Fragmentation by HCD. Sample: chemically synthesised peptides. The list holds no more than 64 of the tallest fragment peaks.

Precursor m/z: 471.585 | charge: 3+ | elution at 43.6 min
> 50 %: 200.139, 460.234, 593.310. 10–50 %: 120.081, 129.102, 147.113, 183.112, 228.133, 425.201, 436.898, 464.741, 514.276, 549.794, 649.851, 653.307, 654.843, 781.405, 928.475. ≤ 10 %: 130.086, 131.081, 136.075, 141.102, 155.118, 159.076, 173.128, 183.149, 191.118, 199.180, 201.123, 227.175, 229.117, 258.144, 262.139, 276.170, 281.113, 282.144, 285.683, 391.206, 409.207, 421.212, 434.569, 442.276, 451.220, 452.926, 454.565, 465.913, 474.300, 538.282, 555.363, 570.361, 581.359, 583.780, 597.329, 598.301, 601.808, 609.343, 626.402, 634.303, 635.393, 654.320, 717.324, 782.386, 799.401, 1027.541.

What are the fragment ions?
immonium F	120.081
y1-H2O	129.102
y1-NH3	130.086
internal-SA-CO	131.081
immonium Y	136.075
y1	147.113
internal-SA	159.076
internal-LS-CO	173.128
internal-LS-H2O	183.112
a2	200.139
internal-LS	201.123
b2	228.133
internal-DL	229.117
internal-SAV	258.144
y2	262.139
internal-FK	276.170
y6++	391.206
y3	425.201
y7++	464.741
p-NH3+++	465.913
y8++	514.276
y4	538.282
y9++	549.794
y10++	593.310
y11++	649.851
y5	653.307
y6	781.405
y7	928.475
y8	1027.541

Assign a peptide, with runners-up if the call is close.
1. NLSAVFKDLYDK | 0.99

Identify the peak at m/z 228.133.
Identity of m/z 228.133: b2 - the first 2 residues (NL), charge 1+.

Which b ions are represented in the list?
b2.